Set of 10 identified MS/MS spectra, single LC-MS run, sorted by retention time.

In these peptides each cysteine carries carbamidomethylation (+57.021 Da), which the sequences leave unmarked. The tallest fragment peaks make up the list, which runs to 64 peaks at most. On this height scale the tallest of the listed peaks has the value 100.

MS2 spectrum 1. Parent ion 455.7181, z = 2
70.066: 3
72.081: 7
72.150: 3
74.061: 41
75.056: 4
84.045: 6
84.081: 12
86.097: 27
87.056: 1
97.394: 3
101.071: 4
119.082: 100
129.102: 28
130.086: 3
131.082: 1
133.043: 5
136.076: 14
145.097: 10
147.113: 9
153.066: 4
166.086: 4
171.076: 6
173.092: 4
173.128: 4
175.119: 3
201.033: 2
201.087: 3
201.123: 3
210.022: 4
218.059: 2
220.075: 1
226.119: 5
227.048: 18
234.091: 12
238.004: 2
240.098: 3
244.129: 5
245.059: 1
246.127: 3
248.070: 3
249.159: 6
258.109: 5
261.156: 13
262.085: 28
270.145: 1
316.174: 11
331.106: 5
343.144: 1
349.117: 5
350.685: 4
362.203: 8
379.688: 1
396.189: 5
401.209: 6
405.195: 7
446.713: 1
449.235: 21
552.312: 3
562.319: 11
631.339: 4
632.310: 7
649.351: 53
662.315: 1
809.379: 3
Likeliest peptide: TCSLSTNK
Confidence: 99%
Close rivals: nothing close
Chemical formula: C35H63N11O15S
Monoisotopic mass: 909.4226 Da
From protein: Uncharacterized protein (PLOB_00033923, A0ABN8P3N8)
Order not fixed by the main ion series: none
Fragment matches:
ion	m/z
a_1	74.061
Imm-K-NH3	84.081
Imm-L/I	86.097
Imm-N	87.056
y_1-H2O	129.102
y_1-NH3	130.086
Imm-C(cam)	133.043
y_1	147.113
int. SL-CO	173.128
int. SL	201.123
int. CS-CO	220.075
a_2	234.091
y_2-NH3	244.129
int. CS	248.070
y_2	261.156
b_2	262.085
y_6-H2O²⁺	316.174
b_3-H2O	331.106
b_3	349.117
y_3	362.203
y_7-H2O²⁺	396.189
y_7²⁺	405.195
precursor-H2O²⁺	446.713
y_4	449.235
y_5	562.319
y_6-H2O	631.339
y_6	649.351
y_7	809.379

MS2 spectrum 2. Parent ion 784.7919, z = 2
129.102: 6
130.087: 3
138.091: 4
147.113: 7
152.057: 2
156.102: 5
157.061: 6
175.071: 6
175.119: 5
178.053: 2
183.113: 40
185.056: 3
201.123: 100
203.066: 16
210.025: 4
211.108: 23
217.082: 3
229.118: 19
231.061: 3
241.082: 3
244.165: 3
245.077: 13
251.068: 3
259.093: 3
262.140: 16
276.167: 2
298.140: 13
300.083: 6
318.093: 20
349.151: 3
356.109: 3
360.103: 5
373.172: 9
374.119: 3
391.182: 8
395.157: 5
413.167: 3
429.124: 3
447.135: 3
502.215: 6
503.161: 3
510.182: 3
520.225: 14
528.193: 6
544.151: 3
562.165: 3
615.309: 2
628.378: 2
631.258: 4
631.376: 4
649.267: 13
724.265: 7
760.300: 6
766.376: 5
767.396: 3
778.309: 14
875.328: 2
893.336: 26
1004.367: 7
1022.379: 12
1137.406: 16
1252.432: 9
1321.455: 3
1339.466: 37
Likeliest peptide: EVSDDEDEEEEDK isolated at M+1
Confidence: 99%
Close rivals: nothing close
Chemical formula: C60H90N14O35
Monoisotopic mass: 1566.5693 Da
From protein: Histidine kinase/HSP90-like ATPase domain-containing protein (PLOB_00038999, A0ABN8P878)
Order not fixed by the main ion series: E1-V2
Fragment matches:
ion	m/z
y_1-H2O	129.102
y_1-NH3	130.087
y_1	147.113
int. SD-CO	175.071
int. SD-H2O	185.056
a_2	201.123
int. SD	203.066
b_2-H2O	211.108
int. DE-CO	217.082
b_2	229.118
int. DD	231.061
int. EE-H2O	241.082
int. DE	245.077
int. EE	259.093
y_2	262.140
b_3-H2O	298.140
int. SDD-H2O	300.083
int. SDD	318.093
int. EDE-H2O	356.109
int. DDE	360.103
y_3-H2O	373.172
int. EDE	374.119
y_3	391.182
b_4-H2O	413.167
int. SDDE	447.135
y_4-H2O	502.215
int. EDEE	503.161
y_4	520.225
b_5-H2O	528.193
y_5-H2O	631.258
y_5	649.267
y_6-H2O	760.300
y_6	778.309
y_7-H2O	875.328
y_7	893.336
y_8-H2O	1004.367
y_8	1022.379
y_9	1137.406
y_10	1252.432
y_11-H2O	1321.455
y_11	1339.466

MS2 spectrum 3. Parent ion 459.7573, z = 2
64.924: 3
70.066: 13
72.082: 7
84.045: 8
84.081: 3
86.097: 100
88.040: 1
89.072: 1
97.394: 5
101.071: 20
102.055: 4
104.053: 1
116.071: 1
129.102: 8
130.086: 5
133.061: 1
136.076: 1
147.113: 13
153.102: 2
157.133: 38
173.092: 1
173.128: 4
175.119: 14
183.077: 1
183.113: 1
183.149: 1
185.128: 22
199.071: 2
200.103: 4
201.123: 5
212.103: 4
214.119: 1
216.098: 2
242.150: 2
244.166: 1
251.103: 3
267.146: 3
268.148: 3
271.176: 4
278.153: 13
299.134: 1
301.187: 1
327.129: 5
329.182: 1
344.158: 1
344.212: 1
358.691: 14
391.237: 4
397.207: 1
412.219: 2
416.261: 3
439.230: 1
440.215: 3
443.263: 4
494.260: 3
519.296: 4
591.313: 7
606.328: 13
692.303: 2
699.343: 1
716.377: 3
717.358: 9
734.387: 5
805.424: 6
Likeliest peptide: LAQSGAIMK
Confidence: 99%
Close rivals: nothing close
Chemical formula: C39H71N11O12S
Monoisotopic mass: 917.5004 Da
Order not fixed by the main ion series: G5-A6
Fragment matches:
ion	m/z
Imm-Q-NH3	84.045
Imm-K-NH3	84.081
Imm-L/I	86.097
Imm-Q	101.071
Imm-M	104.053
y_1-H2O	129.102
y_1-NH3	130.086
y_1	147.113
a_2	157.133
b_2	185.128
int. AQ	200.103
int. QS	216.098
int. GAI	242.150
y_2	278.153
int. SGAI	329.182
int. AQSG	344.158
y_7-H2O²⁺	358.691
y_3	391.237
b_5-H2O	439.230
b_5-NH3	440.215
y_5	519.296
y_6	606.328
y_7-H2O	716.377
y_7-NH3	717.358
y_7	734.387
y_8	805.424

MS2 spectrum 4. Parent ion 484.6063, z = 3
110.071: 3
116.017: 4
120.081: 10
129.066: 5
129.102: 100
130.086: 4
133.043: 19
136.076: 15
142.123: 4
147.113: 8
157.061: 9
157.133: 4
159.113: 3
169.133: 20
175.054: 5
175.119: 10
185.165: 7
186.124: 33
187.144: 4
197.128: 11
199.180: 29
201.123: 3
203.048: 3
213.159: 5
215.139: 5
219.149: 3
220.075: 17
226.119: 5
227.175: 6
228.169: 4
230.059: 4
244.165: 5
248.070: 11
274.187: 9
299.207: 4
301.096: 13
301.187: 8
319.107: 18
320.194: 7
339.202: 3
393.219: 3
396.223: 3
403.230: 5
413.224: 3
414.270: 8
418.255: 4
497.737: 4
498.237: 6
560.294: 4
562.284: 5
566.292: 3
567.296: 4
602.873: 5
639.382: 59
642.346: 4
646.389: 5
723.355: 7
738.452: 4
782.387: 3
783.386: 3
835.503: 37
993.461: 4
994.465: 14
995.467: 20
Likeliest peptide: CSALGKPVPQLGPK
Confidence: 99%
Close rivals: nothing close
Chemical formula: C64H110N18O18S
Monoisotopic mass: 1450.7966 Da
From protein: Transgelin (PLOB_00000053, A0ABN8MNQ7)
Order not fixed by the main ion series: L4-K6, P9-Q10
Fragment matches:
ion	m/z
y_1-H2O	129.102
y_1-NH3	130.086
a_1	133.043
y_1	147.113
a_2	220.075
b_2-H2O	230.059
y_2	244.165
b_2	248.070
int. LGK	299.207
b_3-H2O	301.096
y_3	301.187
b_3	319.107
y_6²⁺	320.194
int. PQL	339.202
int. PQLG	396.223
y_4	414.270
y_8²⁺	418.255
y_12²⁺	602.873
y_6	639.382
y_13²⁺	646.389
y_7	738.452
y_8	835.503

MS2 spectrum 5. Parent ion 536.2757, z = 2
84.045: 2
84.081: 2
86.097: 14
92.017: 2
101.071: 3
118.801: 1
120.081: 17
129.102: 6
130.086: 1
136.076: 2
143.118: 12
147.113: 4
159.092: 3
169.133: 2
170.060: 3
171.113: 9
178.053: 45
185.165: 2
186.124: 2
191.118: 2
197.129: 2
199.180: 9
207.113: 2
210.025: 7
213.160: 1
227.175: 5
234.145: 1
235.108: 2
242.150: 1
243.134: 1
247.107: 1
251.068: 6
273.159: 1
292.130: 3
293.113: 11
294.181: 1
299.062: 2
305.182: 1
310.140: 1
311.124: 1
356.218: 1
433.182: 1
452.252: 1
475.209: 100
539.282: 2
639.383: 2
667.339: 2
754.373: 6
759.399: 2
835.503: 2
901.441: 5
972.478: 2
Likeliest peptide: VAFSQSFASK
Confidence: 99%
Close rivals: nothing close
Chemical formula: C49H74N12O15
Monoisotopic mass: 1070.5397 Da
Order not fixed by the main ion series: none
Fragment matches:
ion	m/z
Imm-Q-NH3	84.045
Imm-K-NH3	84.081
Imm-Q	101.071
Imm-F	120.081
y_1-H2O	129.102
y_1-NH3	130.086
a_2	143.118
y_1	147.113
b_2	171.113
y_2	234.145
y_3	305.182
y_4	452.252
y_5	539.282
y_6	667.339
y_7	754.373
y_8	901.441
y_9	972.478

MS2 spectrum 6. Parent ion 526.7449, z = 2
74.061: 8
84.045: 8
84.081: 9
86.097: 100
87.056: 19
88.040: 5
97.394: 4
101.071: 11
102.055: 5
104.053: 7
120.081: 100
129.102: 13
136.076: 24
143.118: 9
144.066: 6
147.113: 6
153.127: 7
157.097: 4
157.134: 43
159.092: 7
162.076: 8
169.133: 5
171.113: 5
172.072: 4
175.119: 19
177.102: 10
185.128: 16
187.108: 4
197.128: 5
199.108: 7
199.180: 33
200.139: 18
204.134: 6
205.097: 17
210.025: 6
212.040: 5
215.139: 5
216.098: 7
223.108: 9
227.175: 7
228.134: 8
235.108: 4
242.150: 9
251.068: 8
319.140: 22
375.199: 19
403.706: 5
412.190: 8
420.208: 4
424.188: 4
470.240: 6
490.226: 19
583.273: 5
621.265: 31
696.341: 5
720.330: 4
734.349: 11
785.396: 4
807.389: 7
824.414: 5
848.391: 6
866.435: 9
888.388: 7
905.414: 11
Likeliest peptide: FGNLMDAER
Confidence: 99%
Close rivals: nothing close
Chemical formula: C44H69N13O15S
Monoisotopic mass: 1051.4757 Da
From protein: phosphoglucomutase (alpha-D-glucose-1,6-bisphosphate-dependent) (PLOB_00037735, A0ABN8P624)
Order not fixed by the main ion series: A7-E8
Fragment matches:
ion	m/z
Imm-E-H2O	84.045
Imm-L/I	86.097
Imm-N	87.056
Imm-D	88.040
Imm-E	102.055
Imm-M	104.053
Imm-F	120.081
int. GN	172.072
y_1	175.119
a_2	177.102
int. NL-CO	200.139
b_2	205.097
int. NL	228.134
b_3	319.140
y_3	375.199
y_4	490.226
y_5	621.265
y_6	734.349
y_7	848.391
y_8-NH3	888.388
y_8	905.414

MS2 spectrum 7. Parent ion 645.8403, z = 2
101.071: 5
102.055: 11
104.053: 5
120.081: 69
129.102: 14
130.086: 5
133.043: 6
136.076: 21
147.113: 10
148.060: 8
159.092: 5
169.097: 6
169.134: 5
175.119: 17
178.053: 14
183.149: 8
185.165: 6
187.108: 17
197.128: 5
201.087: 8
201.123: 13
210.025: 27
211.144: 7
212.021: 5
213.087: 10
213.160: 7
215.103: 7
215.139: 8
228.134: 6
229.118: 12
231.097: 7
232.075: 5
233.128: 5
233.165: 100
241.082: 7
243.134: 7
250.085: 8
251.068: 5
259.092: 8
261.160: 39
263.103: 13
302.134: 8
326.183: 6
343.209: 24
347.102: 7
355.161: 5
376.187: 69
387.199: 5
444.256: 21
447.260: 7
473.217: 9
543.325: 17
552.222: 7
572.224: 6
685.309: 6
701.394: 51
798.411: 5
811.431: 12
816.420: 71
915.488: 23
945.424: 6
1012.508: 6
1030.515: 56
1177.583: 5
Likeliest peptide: LFDVDGTVTPAR
Confidence: 99%
Close rivals: nothing close
Chemical formula: C57H91N15O19
Monoisotopic mass: 1289.6616 Da
From protein: Phosphomannomutase (PLOB_00035665, A0ABN8MZT4)
Order not fixed by the main ion series: G6-T7, P10-A11
Fragment matches:
ion	m/z
Imm-F	120.081
int. PA	169.097
y_1	175.119
int. DV-CO	187.108
int. TV	201.123
int. DV	215.103
a_2	233.165
b_2	261.160
int. FD	263.103
y_3-NH3	326.183
y_3	343.209
b_3	376.187
y_4	444.256
y_5	543.325
y_7	701.394
y_8-H2O	798.411
y_8	816.420
y_9	915.488
y_10-H2O	1012.508
y_10	1030.515
y_11	1177.583

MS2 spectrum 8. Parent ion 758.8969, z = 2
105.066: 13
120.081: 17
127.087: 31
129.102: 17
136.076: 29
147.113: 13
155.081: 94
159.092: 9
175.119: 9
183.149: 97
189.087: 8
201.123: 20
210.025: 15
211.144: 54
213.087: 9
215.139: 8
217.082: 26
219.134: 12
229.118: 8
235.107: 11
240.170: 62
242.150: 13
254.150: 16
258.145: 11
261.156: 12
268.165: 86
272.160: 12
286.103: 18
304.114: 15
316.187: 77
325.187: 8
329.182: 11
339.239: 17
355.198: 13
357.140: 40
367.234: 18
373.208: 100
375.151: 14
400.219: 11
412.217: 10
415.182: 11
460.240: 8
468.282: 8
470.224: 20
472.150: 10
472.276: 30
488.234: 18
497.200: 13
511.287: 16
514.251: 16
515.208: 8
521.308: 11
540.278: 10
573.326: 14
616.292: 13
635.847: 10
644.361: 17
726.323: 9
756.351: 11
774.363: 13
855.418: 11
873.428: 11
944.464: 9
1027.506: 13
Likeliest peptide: SESALQSAVATVGPIS
Confidence: 99%
Close rivals: nothing close
Chemical formula: C64H109N17O25
Monoisotopic mass: 1515.7781 Da
From protein: PX domain-containing protein (PLOB_00011466, A0ABN8R0I1)
Order not fixed by the main ion series: S1-E2, S7-A8, I15-S16
Fragment matches:
ion	m/z
a_2	189.087
y_2-H2O	201.123
b_2	217.082
y_2	219.134
int. AVA	242.150
int. VGP	254.150
int. SAV	258.145
int. GPI	268.165
int. SAL	272.160
b_3-H2O	286.103
b_3	304.114
y_3	316.187
int. LQS	329.182
y_4-H2O	355.198
b_4-H2O	357.140
int. VGPI	367.234
y_4	373.208
b_4	375.151
int. SALQ	400.219
a_5	460.240
b_5-H2O	470.224
y_5	472.276
b_5	488.234
y_6	573.326
b_6	616.292
y_7	644.361
b_8-H2O	756.351
b_8	774.363
b_9-H2O	855.418
b_9	873.428
b_10	944.464
b_11-H2O	1027.506

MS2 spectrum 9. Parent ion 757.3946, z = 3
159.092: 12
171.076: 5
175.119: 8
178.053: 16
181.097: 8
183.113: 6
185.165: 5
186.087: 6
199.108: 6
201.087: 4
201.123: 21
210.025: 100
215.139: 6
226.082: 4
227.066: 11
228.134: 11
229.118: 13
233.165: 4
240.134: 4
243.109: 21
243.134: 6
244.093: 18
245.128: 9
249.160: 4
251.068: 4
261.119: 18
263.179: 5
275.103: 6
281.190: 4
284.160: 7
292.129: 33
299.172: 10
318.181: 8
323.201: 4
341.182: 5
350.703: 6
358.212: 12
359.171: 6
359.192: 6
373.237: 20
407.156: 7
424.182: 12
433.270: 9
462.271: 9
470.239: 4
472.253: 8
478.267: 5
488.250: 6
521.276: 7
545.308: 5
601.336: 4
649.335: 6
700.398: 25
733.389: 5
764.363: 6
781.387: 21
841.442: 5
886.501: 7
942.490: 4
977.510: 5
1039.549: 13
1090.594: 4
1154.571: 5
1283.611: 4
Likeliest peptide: NALTTLSTIAEDPTFASEFIK isolated at M+1
Confidence: 90%
Close rivals: nothing close
Chemical formula: C102H161N23O35
Monoisotopic mass: 2268.1525 Da
From protein: ELMO domain-containing protein (PLOB_00004388, A0ABN8QC40)
Order not fixed by the main ion series: N1-A2, T4-A10, F15-K21
Fragment matches:
ion	m/z
b_2	186.087
b_3	299.172
y_7	841.442
y_8	942.490
y_9	1039.549
y_10	1154.571
y_11	1283.611

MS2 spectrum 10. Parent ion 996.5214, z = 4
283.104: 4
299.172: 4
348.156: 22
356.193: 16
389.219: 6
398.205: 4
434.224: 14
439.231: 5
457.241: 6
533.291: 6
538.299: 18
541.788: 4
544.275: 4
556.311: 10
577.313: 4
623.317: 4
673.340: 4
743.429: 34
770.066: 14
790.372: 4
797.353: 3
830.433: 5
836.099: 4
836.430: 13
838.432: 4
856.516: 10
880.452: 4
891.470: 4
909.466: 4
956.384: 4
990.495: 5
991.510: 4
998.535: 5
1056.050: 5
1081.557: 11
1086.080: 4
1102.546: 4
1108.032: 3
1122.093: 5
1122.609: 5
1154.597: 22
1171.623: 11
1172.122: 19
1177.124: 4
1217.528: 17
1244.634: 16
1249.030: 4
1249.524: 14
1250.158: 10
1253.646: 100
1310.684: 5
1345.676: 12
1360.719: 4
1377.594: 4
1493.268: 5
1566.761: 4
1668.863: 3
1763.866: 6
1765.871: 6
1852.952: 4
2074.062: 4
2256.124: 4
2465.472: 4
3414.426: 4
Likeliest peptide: NLQTVQSQVTYTLPTPTQEALAQAFEHEIPLVGTEK isolated at M+1
Confidence: 90%
Close rivals: nothing close
Chemical formula: C177H281N45O59
Monoisotopic mass: 3981.0371 Da
From protein: kynurenine--oxoglutarate transaminase (PLOB_00017077, A0ABN8R8C9)
Order not fixed by the main ion series: N1-Q3, Q6-V9, T10-Y11, T12-L13, P14-T15, P16-Q18, E19-A20, A22-E26, H27-E28, P30-L31, G33-K36
Fragment matches:
ion	m/z
int. AFE	348.156
b_3	356.193
y_4	434.224
b_4-H2O	439.231
b_4	457.241
y_5	533.291
b_5-H2O	538.299
b_5	556.311
y_7	743.429
y_21³⁺	770.066
y_23³⁺	836.099
y_23³⁺ 13C	836.430
y_8	856.516
y_16²⁺	891.470
y_18²⁺	991.510
b_9	998.535
b_10-H2O	1081.557
y_10	1122.609
y_21²⁺	1154.597
b_11-H2O	1244.634
y_23²⁺	1253.646
b_12-H2O	1345.676
y_25²⁺	1360.719
y_15	1668.863

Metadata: Sample origin: Porites lobata. The sample: material: coral fragment; extract: host S9 post-mitochondrial protein fraction, tryptic digest. Proteins were cut into peptides with trypsin. Spectra were recorded on Q Exactive using HCD fragmentation.